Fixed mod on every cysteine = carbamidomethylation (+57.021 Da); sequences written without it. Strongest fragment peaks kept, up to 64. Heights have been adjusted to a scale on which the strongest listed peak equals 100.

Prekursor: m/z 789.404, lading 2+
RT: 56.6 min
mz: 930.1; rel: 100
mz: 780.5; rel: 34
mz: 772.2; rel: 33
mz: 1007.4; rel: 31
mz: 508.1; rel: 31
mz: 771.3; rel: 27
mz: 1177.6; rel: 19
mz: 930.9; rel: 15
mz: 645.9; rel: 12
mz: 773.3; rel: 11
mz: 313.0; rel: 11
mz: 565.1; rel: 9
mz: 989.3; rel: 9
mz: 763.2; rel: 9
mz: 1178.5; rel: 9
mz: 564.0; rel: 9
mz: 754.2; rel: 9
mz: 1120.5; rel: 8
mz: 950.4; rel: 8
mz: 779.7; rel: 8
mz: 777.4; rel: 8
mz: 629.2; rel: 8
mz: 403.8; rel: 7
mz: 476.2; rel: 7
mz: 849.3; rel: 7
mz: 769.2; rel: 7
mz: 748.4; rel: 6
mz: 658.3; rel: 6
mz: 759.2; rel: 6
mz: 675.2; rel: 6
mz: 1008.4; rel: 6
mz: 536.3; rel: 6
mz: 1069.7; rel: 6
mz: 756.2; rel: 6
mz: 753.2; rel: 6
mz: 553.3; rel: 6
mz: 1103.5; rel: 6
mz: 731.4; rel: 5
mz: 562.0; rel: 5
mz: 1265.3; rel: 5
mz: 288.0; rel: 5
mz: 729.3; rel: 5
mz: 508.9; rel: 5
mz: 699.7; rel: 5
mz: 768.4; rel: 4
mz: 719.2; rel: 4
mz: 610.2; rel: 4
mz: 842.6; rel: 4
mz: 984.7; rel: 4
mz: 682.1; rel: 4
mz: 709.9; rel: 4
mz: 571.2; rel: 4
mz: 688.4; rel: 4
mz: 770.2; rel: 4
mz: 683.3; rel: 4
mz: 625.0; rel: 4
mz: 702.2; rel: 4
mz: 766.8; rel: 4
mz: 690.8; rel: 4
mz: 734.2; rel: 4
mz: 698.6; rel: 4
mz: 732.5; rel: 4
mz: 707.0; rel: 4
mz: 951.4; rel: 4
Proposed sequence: SSIIGLGTDEESLTR
Confidence: 0.99
Alternatives: none close
Formula: C65H112N18O27
Matched intensity: 29%
Bonds covered: 8 of 14
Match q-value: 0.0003
Order taken from the database: S1-I3, S12-R15
Peak annotations: 476.2 y4, 734.2 y6, 849.3 y7, 950.4 y8, 1007.4 y9, 1120.5 y10, 1177.6 y11, 645.9 y12 2+, 288.0 b3, 571.2 b6, 729.3 b8, 989.3 y9-H2O, 1103.5 y10-NH3, 553.3 b6-H2O, 780.5 parent-H2O 2+, 951.4 y8 13C, 1008.4 y9 13C, 1178.5 y11 13C

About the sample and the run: Proteolysis: trypsin. Ions fragmented via CID. Fragments were measured at unit resolution, so match them within 0.5 m/z.